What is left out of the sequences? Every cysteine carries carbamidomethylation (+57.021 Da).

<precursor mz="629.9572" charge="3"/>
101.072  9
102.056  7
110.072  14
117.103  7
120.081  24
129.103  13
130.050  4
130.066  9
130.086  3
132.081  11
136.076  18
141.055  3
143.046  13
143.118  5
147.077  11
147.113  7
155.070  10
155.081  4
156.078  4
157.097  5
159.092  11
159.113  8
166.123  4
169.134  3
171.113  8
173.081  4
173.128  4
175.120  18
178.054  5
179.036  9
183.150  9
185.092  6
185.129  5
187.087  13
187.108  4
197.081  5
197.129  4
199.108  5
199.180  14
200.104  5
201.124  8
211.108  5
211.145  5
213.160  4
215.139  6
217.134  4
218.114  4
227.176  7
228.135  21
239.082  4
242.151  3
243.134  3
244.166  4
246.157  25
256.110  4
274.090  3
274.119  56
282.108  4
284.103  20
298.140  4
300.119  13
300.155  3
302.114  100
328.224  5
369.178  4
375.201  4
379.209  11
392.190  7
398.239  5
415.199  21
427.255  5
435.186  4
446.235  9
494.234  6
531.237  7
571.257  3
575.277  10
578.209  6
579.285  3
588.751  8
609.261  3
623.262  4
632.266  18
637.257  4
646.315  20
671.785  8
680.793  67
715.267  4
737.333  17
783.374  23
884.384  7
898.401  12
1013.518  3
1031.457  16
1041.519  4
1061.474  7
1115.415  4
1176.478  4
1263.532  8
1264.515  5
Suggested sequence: DWILPSDYDHAEAEAR
Conf.: almost certain, 99%
Chemical formula: C83H118N22O29
Theoretical neutral mass: 1886.8435 Da
Precursor error: +3.3 ppm
Share of listed intensity explained: 60%
Bonds covered: 14 of 15
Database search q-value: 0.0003
Protein: Calumenin (CALU, O43852)
Residues: 256-271
Neutral mass: 1886.850 Da
Order not fixed by the main ion series: D1-W2
Matched peaks: {"imm E": 102.056, "imm H": 110.072, "imm Y": 136.076, "internal-PS-28": 157.097, "imm W": 159.092, "y1": 175.120, "internal-LP-28": 183.150, "internal-PS": 185.092, "internal-IL-28": 199.180, "internal-LP": 211.145, "internal-IL": 227.176, "y2": 246.157, "a2": 274.119, "internal-PSD-18": 282.108, "b2-18": 284.103, "internal-PSD": 300.119, "b2": 302.114, "y3": 375.201, "y7^2+": 392.190, "b3": 415.199, "y4": 446.235, "y9^2+": 531.237, "y5": 575.277, "internal-PSDYD": 578.209, "y10^2+": 588.751, "y11-18^2+": 623.262, "y11^2+": 632.266, "y6": 646.315, "y12-18^2+": 671.785, "y12^2+": 680.793, "internal-PSDYDH": 715.267, "y13^2+": 737.333, "y7": 783.374, "y8": 898.401, "y9": 1061.474, "y10": 1176.478, "y11": 1263.532}

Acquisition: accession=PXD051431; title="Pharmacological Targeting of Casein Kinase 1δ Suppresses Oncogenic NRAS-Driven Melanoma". Sample from Homo sapiens. The sample: strain: SK-MEL-103; material: cells; treatment: bait: empty vector (FLAG-S); extract: tandem affinity purification (anti-FLAG then S-protein). The proteins had been digested by trypsin. For these measurements the instrument was Q Exactive and fragmentation was done by HCD.